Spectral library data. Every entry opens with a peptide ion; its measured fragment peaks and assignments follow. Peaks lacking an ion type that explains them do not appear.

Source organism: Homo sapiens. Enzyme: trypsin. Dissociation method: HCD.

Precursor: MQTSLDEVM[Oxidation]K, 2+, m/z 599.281
[1049.487, 10%] y9-17;[938.452, 100%] y8
[920.449, 7%] y8-18;[874.453, 58%] y8-64
[837.403, 35%] y7;[773.405, 21%] y7-64
[750.376, 17%] y6;[686.374, 8%] y6-64
[637.284, 18%] y5;[590.771, 7%] precursor-17^2
[590.269, 4%] precursor-18^2;[524.754, 16%] y9-18^2
[522.261, 18%] y4;[393.216, 15%] y3
[361.154, 13%] b3;[329.219, 7%] y3-64
[294.148, 26%] y2;[276.138, 4%] y2-18
[260.107, 73%] b2;[245.077, 4%] internal DE
[243.080, 28%] b2-17;[230.151, 9%] y2-64
[230.114, 4%] internal QT;[212.103, 7%] internal QT-18
[147.113, 13%] y1;[130.086, 8%] y1-17
[129.103, 14%] y1-18
Assignment confidence: high, 99%

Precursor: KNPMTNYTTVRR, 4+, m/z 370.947
[632.380, 9%] y5;[615.356, 26%] y5-17
[562.286, 9%] y9-18^2;[531.339, 14%] y4
[514.310, 40%] y4-17;[505.772, 70%] y8^2
[497.259, 41%] y8-17^2;[496.767, 12%] y8-18^2
[471.238, 27%] b4;[455.250, 82%] y7^2
[454.212, 26%] b4-17;[446.735, 45%] y7-17^2
[430.286, 7%] y3;[413.262, 21%] y3-17
[398.227, 100%] y6^2;[389.222, 10%] y6-18^2
[340.197, 29%] b3;[323.171, 51%] b3-17
[316.695, 75%] y5^2;[314.193, 10%] y2-17
[266.172, 45%] y4^2;[243.145, 16%] b2
[226.118, 34%] b2-17;[216.098, 13%] internal TN
[212.103, 10%] internal NP;[175.119, 77%] y1
[136.076, 65%] Imm-Y;[112.087, 11%] Imm-R-17
Assignment confidence: high, 99%

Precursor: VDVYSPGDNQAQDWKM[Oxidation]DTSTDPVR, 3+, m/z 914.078
[1351.614, 11%] y11;[1214.009, 11%] y21^2
[1132.490, 21%] y20^2;[1088.979, 72%] y19^2
[1080.455, 11%] y19-17^2;[1056.977, 41%] y19-64^2
[1040.952, 15%] y18^2 iso1;[1040.455, 9%] y18^2
[1037.451, 12%] y9;[973.449, 5%] y9-64
[954.427, 12%] y16^2;[890.411, 11%] y8
[674.345, 10%] y6;[465.197, 16%] internal DVYS
[378.164, 6%] internal DVY;[371.240, 100%] y3
[314.171, 50%] b3;[263.139, 10%] internal VY
[251.102, 12%] internal YS;[244.092, 12%] internal QD
[235.143, 10%] internal VY-28;[215.103, 42%] b2
[187.107, 15%] a2;[175.119, 20%] y1
[136.076, 30%] Imm-Y
Assignment confidence: high, 99%